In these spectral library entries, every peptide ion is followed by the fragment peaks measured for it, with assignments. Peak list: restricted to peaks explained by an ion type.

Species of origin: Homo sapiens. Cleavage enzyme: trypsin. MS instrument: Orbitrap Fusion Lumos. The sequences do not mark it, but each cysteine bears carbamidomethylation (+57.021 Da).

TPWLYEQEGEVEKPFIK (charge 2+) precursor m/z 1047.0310
159.091	78	imm(W)
171.112	30	a2
245.129	25	PF internal
258.107	12	EQ internal
272.176	20	WL-28 internal
284.138	42	PW internal
300.170	23	WL internal
358.212	25	PFI internal
385.186	96	b3
397.223	40	PWL internal
470.274	17	a4
498.271	43	b4
504.317	100	y4
632.414	51	y5
661.331	19	b5
761.449	13	y6
900.436	14	b7-18
1175.630	28	y10
1233.561	32	b10
1286.660	30	y11-17
1303.685	16	y11
1332.600	16	b11
1414.708	30	y12-18
1432.724	60	y12
1595.796	72	y13
1708.897	19	y14
Certainty: 0.99

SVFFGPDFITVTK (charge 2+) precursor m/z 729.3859
129.102	5	y1-18
130.086	2	y1-17
147.113	5	y1
159.113	62	a2
173.128	3	TV-28 internal
187.107	43	b2
201.123	3	TV internal
205.098	2	FG internal
213.087	5	PD internal
219.149	2	VF-28 internal
233.165	13	FI-28 internal
247.145	3	VF internal
248.160	12	y2
261.160	9	FI internal
267.149	45	FF-28 internal
270.109	5	GPD internal
295.144	13	FF internal
316.166	4	b3-18
334.177	30	b3
347.229	6	y3
352.166	6	FFG internal
360.156	8	PDF internal
417.177	6	FGPD internal
448.277	25	y4
460.759	13	y8^2
473.239	6	PDFI internal
489.270	6	y9^2
561.361	8	y5
562.804	3	y10^2
708.429	11	y6
823.455	8	y7
920.508	39	y8
959.511	4	y9-18
977.529	100	y9
1124.597	41	y10
1271.664	19	y11
Certainty: 0.99

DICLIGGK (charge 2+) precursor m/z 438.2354
129.102	11	y1-18
130.086	3	y1-17
133.043	12	imm(C(cam))
147.113	7	y1
186.122	1	y2-18
201.123	100	a2
204.134	7	y2
228.136	2	IGG internal
229.118	7	b2
261.156	32	y3
315.664	2	y6-17^2
324.182	3	y6^2
374.240	24	y4
387.206	5	ICL internal
389.150	5	b3
444.225	1	CLIG internal
487.324	14	y5
630.334	4	y6-17
647.354	52	y6
Certainty: 0.99

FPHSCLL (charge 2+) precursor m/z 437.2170
110.071	22	imm(H)
120.080	100	imm(F)
132.101	21	y1
133.042	4	imm(C(cam))
217.133	11	a2
227.174	3	y2-18
245.128	7	b2
245.187	3	y2
315.126	3	b5^2
322.151	2	PHS internal
364.177	4	b3-18
367.118	4	HSC-18 internal
382.186	7	b3
385.129	10	HSC internal
469.220	4	b4
482.183	6	PHSC internal
498.212	5	HSCL internal
595.264	4	PHSCL internal
601.252	4	a5
611.238	5	b5-18
629.251	16	b5
714.337	8	a6
726.356	3	y6
742.336	6	b6
Certainty: 0.99